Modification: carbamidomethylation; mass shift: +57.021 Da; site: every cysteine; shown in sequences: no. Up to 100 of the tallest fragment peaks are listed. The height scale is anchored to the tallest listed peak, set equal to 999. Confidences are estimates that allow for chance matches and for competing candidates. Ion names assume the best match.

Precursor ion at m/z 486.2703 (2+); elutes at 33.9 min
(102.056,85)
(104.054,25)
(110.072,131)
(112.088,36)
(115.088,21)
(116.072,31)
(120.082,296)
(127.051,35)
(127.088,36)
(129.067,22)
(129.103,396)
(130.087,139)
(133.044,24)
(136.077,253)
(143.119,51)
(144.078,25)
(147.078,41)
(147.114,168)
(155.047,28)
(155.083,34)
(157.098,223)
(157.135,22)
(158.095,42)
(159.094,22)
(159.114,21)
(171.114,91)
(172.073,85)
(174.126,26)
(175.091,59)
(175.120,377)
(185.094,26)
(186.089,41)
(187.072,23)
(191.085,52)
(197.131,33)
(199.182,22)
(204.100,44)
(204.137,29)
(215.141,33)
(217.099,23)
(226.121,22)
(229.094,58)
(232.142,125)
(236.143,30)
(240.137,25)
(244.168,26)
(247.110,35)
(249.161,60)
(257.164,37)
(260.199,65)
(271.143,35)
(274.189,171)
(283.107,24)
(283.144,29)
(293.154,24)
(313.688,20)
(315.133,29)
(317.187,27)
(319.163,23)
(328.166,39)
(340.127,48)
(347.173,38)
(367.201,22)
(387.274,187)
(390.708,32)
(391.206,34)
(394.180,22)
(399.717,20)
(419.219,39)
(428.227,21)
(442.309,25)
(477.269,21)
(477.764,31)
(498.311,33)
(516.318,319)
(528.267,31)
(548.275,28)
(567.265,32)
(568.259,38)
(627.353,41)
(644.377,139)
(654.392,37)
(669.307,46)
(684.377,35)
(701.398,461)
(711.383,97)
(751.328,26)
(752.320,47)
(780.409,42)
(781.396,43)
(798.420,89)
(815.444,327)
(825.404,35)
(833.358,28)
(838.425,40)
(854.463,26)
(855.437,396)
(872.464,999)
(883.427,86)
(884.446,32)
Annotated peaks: 175.120 (y1 +R); 274.189 (y2 +V); 387.274 (y3 +I); 516.318 (y4 +E); 644.377 (y5 +Q); 701.398 (y6 +G); 815.444 (y7 +N); 872.464 (y8 +G); 157.098 (b2 +VG); 271.143 (b3 +N); 328.166 (b4 +G); 158.095 (y1-NH3); 257.164 (y2-NH3); 498.311 (y4-H2O); 627.353 (y5-NH3); 313.688 (y5-H2O 2+); 684.377 (y6-NH3); 798.420 (y7-NH3); 855.437 (y8-NH3); 428.227 (y8-NH3 2+); 129.103 (a2); 477.269 (precursor-H2O 2+); 144.078 (int GN-CO); 172.073 (int GN); 186.089 (int GQ); 229.094 (int GNG); 315.133 (int GQE); 102.056 (immonium E); 112.088 (immonium R-NH3)
Plausible peptides:
  VGNGQEIVR - near certain
Molecular formula: C40H70N14O14
Monoisotopic mass: 970.5196 Da
Share of listed intensity explained: 58%
Bonds covered: 8 of 8
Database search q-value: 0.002
Measured neutral mass: 970.526 Da
Peptide ends: one end was not made by the enzyme

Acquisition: The sample was obtained from Bombyx mori. Sample conditions: material: whole animal; time: egg, freshly laid (white); stage: egg. enzyme=trypsin. Instrument and fragmentation method: Orbitrap Exploris 480, HCD.